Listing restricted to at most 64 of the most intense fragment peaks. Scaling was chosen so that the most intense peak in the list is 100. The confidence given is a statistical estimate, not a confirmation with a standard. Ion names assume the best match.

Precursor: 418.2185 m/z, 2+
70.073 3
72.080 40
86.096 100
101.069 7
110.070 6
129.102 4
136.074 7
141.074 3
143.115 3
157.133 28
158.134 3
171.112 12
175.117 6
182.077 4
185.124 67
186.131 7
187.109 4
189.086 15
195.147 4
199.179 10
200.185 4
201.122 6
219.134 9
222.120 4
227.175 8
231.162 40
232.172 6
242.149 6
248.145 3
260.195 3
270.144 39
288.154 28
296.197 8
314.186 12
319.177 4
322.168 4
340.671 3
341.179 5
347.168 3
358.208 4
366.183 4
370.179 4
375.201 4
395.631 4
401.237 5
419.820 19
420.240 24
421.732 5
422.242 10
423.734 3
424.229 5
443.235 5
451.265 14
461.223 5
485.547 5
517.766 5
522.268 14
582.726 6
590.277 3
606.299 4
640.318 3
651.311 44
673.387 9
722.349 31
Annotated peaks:
- 175.117: y1
- 375.201: y3
- 522.268: y4
- 651.311: y5
- 722.349: y6
- 590.277: b5
- 443.235: b4-H2O
- 157.133: a2
- 86.096: imm(L/I)
Peptide call: IAEFEAR (confidence 99%)
Bond coverage: 6 of 6; Protein match: Large ribosomal subunit protein bL9 (rplI, G4T061); Residues: 44-50; Neutral mass: 834.422 Da; Residues whose order the peaks leave open: none

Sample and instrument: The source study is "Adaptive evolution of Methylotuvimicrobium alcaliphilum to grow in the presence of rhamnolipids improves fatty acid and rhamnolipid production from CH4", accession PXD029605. This sample is of Methylotuvimicrobium alcaliphilum 20Z origin. Experimental condition: material: cells; medium: Pi medium with methane. Digestion protease: trypsin. Data were collected on 6550 iFunnel Q-TOF LC/MS.